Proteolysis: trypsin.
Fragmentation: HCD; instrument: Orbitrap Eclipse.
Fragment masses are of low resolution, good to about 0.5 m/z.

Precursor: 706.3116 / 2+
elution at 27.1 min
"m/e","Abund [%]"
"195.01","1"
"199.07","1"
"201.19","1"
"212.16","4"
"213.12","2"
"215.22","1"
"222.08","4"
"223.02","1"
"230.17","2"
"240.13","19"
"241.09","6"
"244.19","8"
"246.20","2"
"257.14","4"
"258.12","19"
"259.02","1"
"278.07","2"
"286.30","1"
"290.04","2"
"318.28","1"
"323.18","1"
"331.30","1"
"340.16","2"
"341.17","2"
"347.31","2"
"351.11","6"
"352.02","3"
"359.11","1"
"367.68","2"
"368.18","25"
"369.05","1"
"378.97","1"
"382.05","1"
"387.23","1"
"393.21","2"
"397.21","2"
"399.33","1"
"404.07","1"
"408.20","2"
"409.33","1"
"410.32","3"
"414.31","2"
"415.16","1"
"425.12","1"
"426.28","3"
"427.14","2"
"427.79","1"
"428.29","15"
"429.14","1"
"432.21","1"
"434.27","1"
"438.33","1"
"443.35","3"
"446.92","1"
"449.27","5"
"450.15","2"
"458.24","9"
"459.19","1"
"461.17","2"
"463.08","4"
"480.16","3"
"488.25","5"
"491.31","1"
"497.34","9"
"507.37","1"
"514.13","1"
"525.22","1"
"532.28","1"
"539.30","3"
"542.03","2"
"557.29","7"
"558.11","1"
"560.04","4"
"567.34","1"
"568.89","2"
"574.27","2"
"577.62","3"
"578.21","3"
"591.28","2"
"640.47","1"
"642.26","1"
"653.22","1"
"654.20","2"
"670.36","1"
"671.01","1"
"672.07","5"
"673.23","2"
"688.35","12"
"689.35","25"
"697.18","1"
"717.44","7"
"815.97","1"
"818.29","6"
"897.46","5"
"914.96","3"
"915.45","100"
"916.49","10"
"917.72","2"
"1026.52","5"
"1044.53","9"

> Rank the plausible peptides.
[Gln->pyro-Glu]-QQQEPTC[Carbamidomethyl]EPSPK
Est. probability: 99%

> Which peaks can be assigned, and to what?
244.19	y2
428.29	y4
557.29	y5
717.44	y6
915.45	y8
458.24	y8(2+)
1044.53	y9
240.13	b2
368.18	b3
497.34	b4
539.30	y5-H2O
897.46	y8-H2O
1026.52	y9-H2O
222.08	b2-H2O
351.11	b3-NH3
480.16	b4-NH3
212.16	a2
369.05	b3 M+1
429.14	y4 M+1
558.11	y5 M+1
916.49	y8 M+1

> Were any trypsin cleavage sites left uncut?
No.